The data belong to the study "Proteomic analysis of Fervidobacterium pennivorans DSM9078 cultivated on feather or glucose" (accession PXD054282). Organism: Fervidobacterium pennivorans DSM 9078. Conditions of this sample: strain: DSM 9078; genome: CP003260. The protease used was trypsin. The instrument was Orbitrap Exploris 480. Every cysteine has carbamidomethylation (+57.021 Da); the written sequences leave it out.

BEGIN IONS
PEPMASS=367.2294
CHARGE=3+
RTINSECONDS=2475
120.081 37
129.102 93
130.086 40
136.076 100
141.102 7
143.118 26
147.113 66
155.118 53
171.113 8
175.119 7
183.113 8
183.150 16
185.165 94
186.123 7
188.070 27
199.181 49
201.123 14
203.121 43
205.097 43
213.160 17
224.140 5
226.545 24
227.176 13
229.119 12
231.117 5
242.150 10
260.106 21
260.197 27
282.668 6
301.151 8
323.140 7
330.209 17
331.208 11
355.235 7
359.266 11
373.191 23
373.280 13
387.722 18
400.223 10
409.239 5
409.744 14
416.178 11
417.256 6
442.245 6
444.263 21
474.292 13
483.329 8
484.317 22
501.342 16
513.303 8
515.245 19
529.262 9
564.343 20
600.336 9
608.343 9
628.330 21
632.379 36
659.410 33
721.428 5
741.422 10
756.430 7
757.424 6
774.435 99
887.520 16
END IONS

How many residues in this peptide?
10 residues long.

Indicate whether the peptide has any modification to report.
Nope.

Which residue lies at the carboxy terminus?
Lysine, symbol K.

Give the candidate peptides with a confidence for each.
VIIDGKDVLK
Posterior probability: 0.99
Other possibilities: none

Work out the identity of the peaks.
129.102 is y1-H2O | 130.086 is y1-NH3 | 147.113 is y1 | 185.165 is a2 | 213.160 is b2 | 260.197 is y2 | 301.151 is int DGK | 330.209 is y6 2+ | 359.266 is y3 | 387.722 is y7 2+ | 416.178 is int DGKD | 444.263 is y8 2+ | 474.292 is y4 | 659.410 is y6 | 756.430 is y7-H2O | 774.435 is y7 | 887.520 is y8